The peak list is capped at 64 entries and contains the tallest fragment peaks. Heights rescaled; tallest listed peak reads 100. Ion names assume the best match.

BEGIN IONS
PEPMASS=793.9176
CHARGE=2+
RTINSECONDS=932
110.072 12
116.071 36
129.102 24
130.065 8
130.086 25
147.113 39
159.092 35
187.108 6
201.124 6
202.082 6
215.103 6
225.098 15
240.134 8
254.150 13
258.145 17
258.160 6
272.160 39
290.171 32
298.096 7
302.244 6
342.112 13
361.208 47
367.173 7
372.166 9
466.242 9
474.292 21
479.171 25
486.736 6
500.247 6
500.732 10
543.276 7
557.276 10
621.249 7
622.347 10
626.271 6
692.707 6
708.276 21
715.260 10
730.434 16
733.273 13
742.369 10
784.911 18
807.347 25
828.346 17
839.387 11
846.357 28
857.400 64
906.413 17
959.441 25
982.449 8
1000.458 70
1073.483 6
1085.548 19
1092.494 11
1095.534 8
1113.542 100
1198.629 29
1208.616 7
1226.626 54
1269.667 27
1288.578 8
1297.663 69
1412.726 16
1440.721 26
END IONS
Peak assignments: 147.113 = y1; 290.171 = y2; 361.208 = y3; 474.292 = y4; 730.434 = y6; 622.347 = y10++; 500.247 = b4; 742.369 = b6; 857.400 = b7; 1000.458 = b8; 500.732 = b8++; 1113.542 = b9; 557.276 = b9++; 1226.626 = b10; 1297.663 = b11; 1440.721 = b12; 129.102 = y1-H2O; 130.086 = y1-NH3; 272.160 = y2-H2O; 839.387 = b7-H2O; 982.449 = b8-H2O; 1095.534 = b9-H2O; 1208.616 = b10-H2O; 201.124 = a2; 1085.548 = a9; 1198.629 = a10; 1269.667 = a11; 1412.726 = a12; 784.911 = precursor-H2O++; 187.108 = VD-CO internal; 215.103 = VD internal
Call: EVDRLEDE(+14.02)LLAE(+14.02)K (prob. 90%)
PTMs: methylation on E8 and methylation on E12 | Chemical formula: C68H115N17O26 | Monoisotopic mass: 1585.8199 Da | Matched intensity: 65% | Bonds covered: 9 of 12 | Neutral mass: 1585.821 Da | Order not fixed by the main ion series: E1-D3, L5-E6

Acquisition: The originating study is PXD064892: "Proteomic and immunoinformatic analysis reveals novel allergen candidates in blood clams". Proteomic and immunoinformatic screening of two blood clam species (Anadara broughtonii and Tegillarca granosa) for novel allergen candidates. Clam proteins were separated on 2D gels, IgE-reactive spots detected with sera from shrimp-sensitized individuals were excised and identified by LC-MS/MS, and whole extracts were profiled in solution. Peptides were produced with trypsin as the protease. The peptides were measured on Orbitrap Exploris 240.